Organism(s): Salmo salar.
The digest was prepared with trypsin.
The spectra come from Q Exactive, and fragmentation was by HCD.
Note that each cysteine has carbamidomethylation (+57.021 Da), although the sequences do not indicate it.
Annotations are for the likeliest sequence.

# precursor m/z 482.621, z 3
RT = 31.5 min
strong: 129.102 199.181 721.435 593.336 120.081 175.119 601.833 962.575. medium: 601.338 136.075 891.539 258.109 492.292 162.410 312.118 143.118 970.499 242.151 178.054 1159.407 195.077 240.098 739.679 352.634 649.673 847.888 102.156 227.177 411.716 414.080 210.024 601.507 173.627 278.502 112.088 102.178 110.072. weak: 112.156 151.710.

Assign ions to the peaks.
mz,ion
175.119,y(1)
492.292,y(4)
593.336,y(5)
721.435,y(6)
891.539,y(8)
962.575,y(9)
227.177,b(2)
601.338,y(11)-H2O++
601.833,y(11)-NH3++
199.181,a(2)
240.098,int QE-H2O
242.151,int LQ
258.109,int QE
120.081,F immonium

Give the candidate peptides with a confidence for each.
LLQEAGIKTAFVR
Est. probability: 99%

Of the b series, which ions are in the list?
b2.

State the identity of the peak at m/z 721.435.
The m/z 721.435 peak is y(6), meaning the last 6 residues (KTAFVR), charge 1+.